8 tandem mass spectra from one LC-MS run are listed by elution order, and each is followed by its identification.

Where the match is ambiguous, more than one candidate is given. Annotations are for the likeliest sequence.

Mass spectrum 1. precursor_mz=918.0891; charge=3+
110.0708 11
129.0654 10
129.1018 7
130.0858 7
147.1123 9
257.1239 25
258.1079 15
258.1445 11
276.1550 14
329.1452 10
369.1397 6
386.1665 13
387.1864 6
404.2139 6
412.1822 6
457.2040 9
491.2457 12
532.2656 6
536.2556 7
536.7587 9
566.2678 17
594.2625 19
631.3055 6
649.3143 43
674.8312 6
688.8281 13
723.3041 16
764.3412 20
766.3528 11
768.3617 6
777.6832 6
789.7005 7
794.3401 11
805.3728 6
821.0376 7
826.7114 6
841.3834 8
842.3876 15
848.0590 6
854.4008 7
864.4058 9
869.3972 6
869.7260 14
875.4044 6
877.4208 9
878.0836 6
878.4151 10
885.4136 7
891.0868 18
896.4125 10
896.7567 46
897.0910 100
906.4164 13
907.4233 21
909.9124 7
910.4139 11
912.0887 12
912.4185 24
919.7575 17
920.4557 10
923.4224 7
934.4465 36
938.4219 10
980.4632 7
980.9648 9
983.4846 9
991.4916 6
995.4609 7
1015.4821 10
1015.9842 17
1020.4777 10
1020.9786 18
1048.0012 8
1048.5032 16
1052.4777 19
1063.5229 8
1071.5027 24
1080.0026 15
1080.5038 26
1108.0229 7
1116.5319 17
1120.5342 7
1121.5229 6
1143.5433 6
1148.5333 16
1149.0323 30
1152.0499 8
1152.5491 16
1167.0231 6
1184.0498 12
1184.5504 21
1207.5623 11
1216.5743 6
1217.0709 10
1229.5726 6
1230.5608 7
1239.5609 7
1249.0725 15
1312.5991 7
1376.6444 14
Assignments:
y1	147.1123
y2	276.1550
y3	404.2139
y4	491.2457
y6	649.3143
y7	764.3412
y8	877.4208
y9	934.4465
y10	1071.5027
y10(2+)	536.2556
y12	1229.5726
y17(2+)	923.4224
y19(2+)	1015.4821
y20(2+)	1080.0026
y21(2+)	1148.5333
y22(2+)	1184.0498
y24(2+)	1312.5991
y24(3+)	875.4044
b2	129.0654
b3	257.1239
b4	386.1665
b5	457.2040
b6	594.2625
b7	723.3041
b8	794.3401
b9	907.4233
b10	1063.5229
b10(2+)	532.2656
b13	1376.6444
b13(2+)	688.8281
b16(2+)	841.3834
b17(2+)	909.9124
b18(2+)	938.4219
b20(2+)	1052.4777
y1-H2O	129.1018
y1-NH3	130.0858
y2-H2O	258.1445
y3-NH3	387.1864
y19-CH4SO(2+)	983.4846
y20-CH4SO(2+)	1048.0012
y21-CH4SO(2+)	1116.5319
y22-CH4SO(2+)	1152.0499
y23-H2O(2+)	1239.5609
b4-NH3	369.1397
b11-NH3	1143.5433
a6	566.2678
parent-CH4SO(3+)	896.7567
parent-H2O(3+)	912.0887
parent-NH3(3+)	912.4185
internal-QE	258.1079
internal-AQE	329.1452
immonium H	110.0708
y10(2+) M+1	536.7587
parent-CH4SO(3+) M+1	897.0910
b17(2+) M+1	910.4139
y19(2+) M+1	1015.9842
y20-CH4SO(2+) M+1	1048.5032
y20(2+) M+1	1080.5038
y21(2+) M+1	1149.0323
y22-CH4SO(2+) M+1	1152.5491
y22(2+) M+1	1184.5504
Proposed peptides:
1. GAQEAHEAIRPTDM(+15.99)SAHGIDGTSQEK 99%
Precursor mass error: -2.3 ppm
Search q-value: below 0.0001
Protein's organism: Prevotella intermedia
Precursor neutral mass: 2751.245 Da

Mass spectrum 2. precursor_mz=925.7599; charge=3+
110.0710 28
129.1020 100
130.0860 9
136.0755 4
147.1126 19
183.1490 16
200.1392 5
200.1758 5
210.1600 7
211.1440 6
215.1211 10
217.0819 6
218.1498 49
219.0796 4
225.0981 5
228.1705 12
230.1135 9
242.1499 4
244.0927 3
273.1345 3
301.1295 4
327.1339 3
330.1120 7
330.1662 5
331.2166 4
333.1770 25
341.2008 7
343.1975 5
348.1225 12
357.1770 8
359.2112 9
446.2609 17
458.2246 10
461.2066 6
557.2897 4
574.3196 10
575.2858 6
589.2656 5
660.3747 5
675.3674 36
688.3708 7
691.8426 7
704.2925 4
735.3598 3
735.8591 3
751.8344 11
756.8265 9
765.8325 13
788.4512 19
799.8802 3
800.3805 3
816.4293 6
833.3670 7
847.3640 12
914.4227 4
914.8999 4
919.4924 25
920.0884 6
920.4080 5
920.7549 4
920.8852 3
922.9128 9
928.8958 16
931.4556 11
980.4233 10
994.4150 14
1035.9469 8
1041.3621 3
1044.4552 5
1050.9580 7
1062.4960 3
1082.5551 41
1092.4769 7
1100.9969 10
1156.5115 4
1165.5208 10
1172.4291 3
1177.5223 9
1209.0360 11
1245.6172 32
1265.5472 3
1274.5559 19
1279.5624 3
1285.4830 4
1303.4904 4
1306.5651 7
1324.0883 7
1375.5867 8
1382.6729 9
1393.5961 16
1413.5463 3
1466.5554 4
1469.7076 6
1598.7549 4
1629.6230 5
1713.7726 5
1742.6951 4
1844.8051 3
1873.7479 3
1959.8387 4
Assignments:
y1	147.1126
y2	218.1498
y3	333.1770
y4	446.2609
y5	574.3196
y6	675.3674
y7	788.4512
y8	919.4924
y9	1082.5551
y10	1245.6172
y11	1382.6729
y11(2+)	691.8426
y12	1469.7076
y12(2+)	735.3598
y13	1598.7549
y13(2+)	799.8802
y14	1713.7726
y15	1844.8051
y15(2+)	922.9128
y16	1959.8387
y16(2+)	980.4233
y17(2+)	1044.4552
y18(2+)	1100.9969
y20(2+)	1209.0360
y21(2+)	1274.5559
y22(2+)	1324.0883
b2	228.1705
b3	359.2112
b5	575.2858
b6	688.3708
b7	816.4293
b8	931.4556
b9	1062.4960
b10	1177.5223
b10(2+)	589.2656
b11	1306.5651
b12	1393.5961
b13(2+)	765.8325
b14(2+)	847.3640
b15(2+)	928.8958
b16(2+)	994.4150
b17(2+)	1050.9580
b19(2+)	1165.5208
b21(2+)	1279.5624
y1-H2O	129.1020
y1-NH3	130.0860
y2-H2O	200.1392
y4-NH3(2+)	215.1211
y5-NH3	557.2897
y17-NH3(2+)	1035.9469
y21-H2O(2+)	1265.5472
b2-H2O	210.1600
b2-NH3	211.1440
b3-H2O	341.2008
b8-NH3	914.4227
b12-H2O	1375.5867
b13-H2O(2+)	756.8265
b18-H2O(2+)	1092.4769
b19-H2O(2+)	1156.5115
a2	200.1758
a3	331.2166
a6	660.3747
parent-NH3(3+)	920.0884
internal-SE	217.0819
internal-MS	219.0796
internal-SH	225.0981
internal-TQ	230.1135
internal-LQ	242.1499
internal-QD	244.0927
internal-HY-CO	273.1345
internal-HY	301.1295
internal-YY	327.1339
internal-MSE-H2O	330.1120
internal-SEL	330.1662
internal-ITQ	343.1975
internal-MSE	348.1225
internal-LQD	357.1770
internal-SELQ	458.2246
internal-MSEL	461.2066
immonium H	110.0710
immonium Y	136.0755
y12(2+) M+1	735.8591
y13(2+) M+1	800.3805
Proposed peptides:
1. KVMSELQDMDESHYYMITQLDAK 99%
Precursor mass error: -0.8 ppm
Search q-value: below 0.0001
Precursor neutral mass: 2774.258 Da

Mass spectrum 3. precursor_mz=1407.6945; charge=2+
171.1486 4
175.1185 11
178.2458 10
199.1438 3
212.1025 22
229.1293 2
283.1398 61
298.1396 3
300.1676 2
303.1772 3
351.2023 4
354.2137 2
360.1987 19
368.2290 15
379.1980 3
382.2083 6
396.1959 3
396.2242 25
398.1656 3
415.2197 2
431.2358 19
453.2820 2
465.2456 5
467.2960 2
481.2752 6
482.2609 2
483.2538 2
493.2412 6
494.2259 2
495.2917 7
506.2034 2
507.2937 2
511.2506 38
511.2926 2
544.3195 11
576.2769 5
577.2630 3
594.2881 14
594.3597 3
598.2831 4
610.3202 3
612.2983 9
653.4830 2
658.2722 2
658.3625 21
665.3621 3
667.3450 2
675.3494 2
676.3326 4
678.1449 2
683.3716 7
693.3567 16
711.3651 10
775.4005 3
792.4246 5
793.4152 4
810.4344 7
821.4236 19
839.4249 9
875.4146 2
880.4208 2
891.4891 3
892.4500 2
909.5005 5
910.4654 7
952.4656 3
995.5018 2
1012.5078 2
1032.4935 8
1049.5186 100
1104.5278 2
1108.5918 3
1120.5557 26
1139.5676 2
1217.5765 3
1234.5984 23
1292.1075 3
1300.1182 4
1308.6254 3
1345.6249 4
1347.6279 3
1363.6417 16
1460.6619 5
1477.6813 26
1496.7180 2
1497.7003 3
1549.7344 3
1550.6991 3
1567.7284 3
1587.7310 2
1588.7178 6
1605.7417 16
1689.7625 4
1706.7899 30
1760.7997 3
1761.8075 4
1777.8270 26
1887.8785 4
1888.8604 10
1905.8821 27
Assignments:
y1	175.1185
y2	303.1772
y3	360.1987
y4	431.2358
y5	544.3195
y6	658.3625
y7	821.4236
y8	952.4656
y9	1049.5186
y10	1120.5557
y11	1234.5984
y12	1363.6417
y13	1477.6813
y14	1605.7417
y15	1706.7899
y16	1777.8270
y17	1905.8821
y24(2+)	1308.6254
b2	199.1438
b5	481.2752
b6	594.3597
b8	810.4344
b9	909.5005
b11	1108.5918
y9-NH3	1032.4935
y11-NH3	1217.5765
y12-H2O	1345.6249
y13-NH3	1460.6619
y14-H2O	1587.7310
y14-NH3	1588.7178
y15-NH3	1689.7625
y16-NH3	1760.7997
y17-H2O	1887.8785
y17-NH3	1888.8604
y24-NH3(2+)	1300.1182
b8-H2O	792.4246
b8-NH3	793.4152
b9-H2O	891.4891
a2	171.1486
a5	453.2820
internal-PN	212.1025
internal-PNA	283.1398
internal-VPNA	382.2083
internal-PNAI	396.2242
internal-PMYN	506.2034
internal-PNAID	511.2506
internal-PNAIDT	612.2983
y16-NH3 M+1	1761.8075
Proposed peptides:
1. VVPNAIDTVQATQNENAPMYNLAGQR 99%
Precursor mass error: -0.8 ppm
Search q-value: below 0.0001
Precursor neutral mass: 2813.374 Da

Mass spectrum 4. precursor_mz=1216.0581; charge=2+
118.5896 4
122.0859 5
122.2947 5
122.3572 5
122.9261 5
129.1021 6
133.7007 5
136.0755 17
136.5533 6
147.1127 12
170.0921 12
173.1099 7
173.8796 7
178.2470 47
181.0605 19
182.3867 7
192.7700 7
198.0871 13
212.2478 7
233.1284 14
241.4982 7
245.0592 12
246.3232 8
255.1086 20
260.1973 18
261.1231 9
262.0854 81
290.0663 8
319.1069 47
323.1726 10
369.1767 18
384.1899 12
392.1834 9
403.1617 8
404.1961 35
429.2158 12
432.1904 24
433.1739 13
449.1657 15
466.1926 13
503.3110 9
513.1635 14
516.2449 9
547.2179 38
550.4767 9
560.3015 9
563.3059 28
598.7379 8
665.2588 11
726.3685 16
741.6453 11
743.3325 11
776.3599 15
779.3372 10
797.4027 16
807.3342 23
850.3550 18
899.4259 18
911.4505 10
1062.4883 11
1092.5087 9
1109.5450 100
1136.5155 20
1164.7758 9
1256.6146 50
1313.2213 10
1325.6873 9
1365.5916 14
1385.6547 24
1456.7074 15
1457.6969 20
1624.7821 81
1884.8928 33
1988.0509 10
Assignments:
y1	147.1127
y2	260.1973
y5	563.3059
y6	726.3685
y7	797.4027
y8	911.4505
y10	1109.5450
y11	1256.6146
y12	1385.6547
y13	1456.7074
y15	1624.7821
y17	1884.8928
b2	262.0854
b3	319.1069
b4	432.1904
b5	547.2179
b7	807.3342
y1-H2O	129.1021
b2-CH4SO	198.0871
b2-NH3	245.0592
b3-CH4SO	255.1086
b7-CH4SO	743.3325
a4	404.1961
a7	779.3372
internal-PY-CO	233.1284
internal-PY	261.1231
internal-PAAE	369.1767
internal-PTNA	384.1899
internal-PYPA	429.2158
internal-M(+15.99)GID	433.1739
internal-PAAEF	516.2449
immonium Y	136.0755
Proposed peptides:
1. NM(+15.99)GIDPYPAAEFPTNAYSTDIK 99%
Precursor mass error: -1.4 ppm
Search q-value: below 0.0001
Protein's organism: Prevotella intermedia
Precursor neutral mass: 2430.102 Da

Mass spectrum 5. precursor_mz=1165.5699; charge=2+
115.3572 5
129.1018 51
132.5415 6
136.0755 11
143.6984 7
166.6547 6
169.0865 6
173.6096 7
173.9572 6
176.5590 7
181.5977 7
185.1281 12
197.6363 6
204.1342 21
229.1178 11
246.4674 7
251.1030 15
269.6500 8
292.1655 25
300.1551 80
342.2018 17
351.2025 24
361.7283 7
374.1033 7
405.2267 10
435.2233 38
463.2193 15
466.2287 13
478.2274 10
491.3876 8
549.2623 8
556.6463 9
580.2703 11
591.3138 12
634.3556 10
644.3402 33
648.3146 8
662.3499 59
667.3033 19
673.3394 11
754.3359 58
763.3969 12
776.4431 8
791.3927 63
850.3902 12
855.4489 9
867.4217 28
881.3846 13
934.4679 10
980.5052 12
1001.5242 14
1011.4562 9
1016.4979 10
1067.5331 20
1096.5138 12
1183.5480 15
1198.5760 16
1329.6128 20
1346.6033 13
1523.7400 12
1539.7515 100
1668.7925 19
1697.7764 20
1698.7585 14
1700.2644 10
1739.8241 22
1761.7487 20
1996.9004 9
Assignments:
y2	204.1342
y3	351.2025
y4	466.2287
y5	580.2703
y6	667.3033
y7	754.3359
y8	867.4217
y9	980.5052
y10	1067.5331
y11	1198.5760
y12	1329.6128
y14	1539.7515
y15	1668.7925
y16	1739.8241
y17(2+)	934.4679
b2	185.1281
b3	300.1551
b4	463.2193
b5	591.3138
b6	662.3499
b7	791.3927
b9	1001.5242
y1-H2O	129.1018
y8-NH3	850.3902
b6-H2O	644.3402
a4	435.2233
a6	634.3556
a7	763.3969
internal-YK	292.1655
internal-ADYK	478.2274
internal-PIMMSL	673.3394
immonium Y	136.0755
Proposed peptides:
1. IADYKAEPIMMSLLSSNDFGK 99%
Precursor mass error: -3.5 ppm
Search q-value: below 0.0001
Precursor neutral mass: 2329.125 Da
Probably co-isolated: IDLLNPGNM(+15.99)YSFTAEQDMVR [z=2] - b2 229.1178, b3 342.2018, y3 405.2267, y5 648.3146, y9 1096.5138, y11 1346.6033, y15 1761.7487

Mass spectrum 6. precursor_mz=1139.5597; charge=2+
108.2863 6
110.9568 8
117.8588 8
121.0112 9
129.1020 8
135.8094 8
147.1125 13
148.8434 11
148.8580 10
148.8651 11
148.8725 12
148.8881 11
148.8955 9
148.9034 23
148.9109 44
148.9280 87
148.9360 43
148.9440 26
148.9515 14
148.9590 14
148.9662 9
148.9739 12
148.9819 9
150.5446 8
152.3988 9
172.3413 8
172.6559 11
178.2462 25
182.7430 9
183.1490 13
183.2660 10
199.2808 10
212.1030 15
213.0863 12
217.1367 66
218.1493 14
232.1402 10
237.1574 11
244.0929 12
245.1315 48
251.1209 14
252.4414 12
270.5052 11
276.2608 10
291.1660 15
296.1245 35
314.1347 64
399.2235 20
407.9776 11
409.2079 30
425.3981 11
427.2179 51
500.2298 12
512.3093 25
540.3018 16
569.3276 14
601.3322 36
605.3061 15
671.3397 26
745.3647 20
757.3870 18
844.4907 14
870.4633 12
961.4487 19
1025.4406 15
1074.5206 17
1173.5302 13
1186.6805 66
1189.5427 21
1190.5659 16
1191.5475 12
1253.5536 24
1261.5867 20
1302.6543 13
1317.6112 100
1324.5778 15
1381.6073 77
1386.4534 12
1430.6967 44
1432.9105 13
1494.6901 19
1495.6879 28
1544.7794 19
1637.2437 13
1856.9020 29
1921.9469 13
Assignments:
y2	232.1402
y5	605.3061
y9	1025.4406
y11	1253.5536
y12	1324.5778
y13	1381.6073
y14	1494.6901
b2	245.1315
b6	671.3397
y7-CH4SO	745.3647
y10-CH4SO	1074.5206
y11-CH4SO	1189.5427
y13-CH4SO	1317.6112
y14-CH4SO	1430.6967
y18-CH4SO	1856.9020
a2	217.1367
y14 M+1	1495.6879
Proposed peptides:
1. MLLPDTLIGADISEGM(+15.99)MEIGR 85%
2. other 15%
Precursor mass error: -0.3 ppm
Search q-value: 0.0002
Precursor neutral mass: 2277.105 Da

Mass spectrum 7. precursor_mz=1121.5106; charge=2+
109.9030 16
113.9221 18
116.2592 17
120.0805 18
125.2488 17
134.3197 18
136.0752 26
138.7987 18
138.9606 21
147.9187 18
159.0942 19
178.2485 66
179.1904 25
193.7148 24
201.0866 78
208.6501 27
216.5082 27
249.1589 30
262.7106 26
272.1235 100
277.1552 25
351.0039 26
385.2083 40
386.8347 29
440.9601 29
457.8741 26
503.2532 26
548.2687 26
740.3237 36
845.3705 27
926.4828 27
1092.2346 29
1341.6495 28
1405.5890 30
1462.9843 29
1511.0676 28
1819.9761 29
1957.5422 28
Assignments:
y5	740.3237
b2	201.0866
b3	272.1235
b4	385.2083
b5	548.2687
immonium F	120.0805
immonium Y	136.0752
Proposed peptides:
1. AEAIYLLGDM(+15.99)FDFWDEYK 90%
Precursor mass error: +4.0 ppm
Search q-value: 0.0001
Precursor neutral mass: 2241.007 Da

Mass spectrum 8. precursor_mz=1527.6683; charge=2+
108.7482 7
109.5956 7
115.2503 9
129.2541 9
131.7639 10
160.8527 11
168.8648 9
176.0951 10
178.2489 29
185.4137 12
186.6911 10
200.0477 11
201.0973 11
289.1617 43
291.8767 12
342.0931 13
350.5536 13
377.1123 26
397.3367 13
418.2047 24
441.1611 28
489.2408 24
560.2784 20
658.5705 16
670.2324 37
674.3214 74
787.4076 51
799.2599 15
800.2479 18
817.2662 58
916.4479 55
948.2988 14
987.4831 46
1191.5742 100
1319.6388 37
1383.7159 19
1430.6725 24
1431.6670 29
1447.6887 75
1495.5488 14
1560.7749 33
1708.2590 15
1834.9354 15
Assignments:
y2	289.1617
y3	418.2047
y4	489.2408
y5	560.2784
y6	674.3214
y7	787.4076
y8	916.4479
y9	987.4831
y11	1191.5742
y12	1319.6388
y13	1447.6887
y14	1560.7749
y13-NH3	1430.6725
b3-NH3	342.0931
b4-NH3	441.1611
b6-NH3	670.2324
y13-NH3 M+1	1431.6670
Proposed peptides:
1. DNEVNDMMATMNQIQQGFAEINAAENR 90%
Precursor mass error: -1.9 ppm
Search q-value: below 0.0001
Precursor neutral mass: 3053.322 Da

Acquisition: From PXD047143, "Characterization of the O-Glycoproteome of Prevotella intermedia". Origin (species): Prevotella intermedia ATCC 25611 = DSM 20706. Sample details: strain: ATCC 25611. Peptides were produced with trypsin as the protease. Note that the instrument was Orbitrap Fusion Lumos.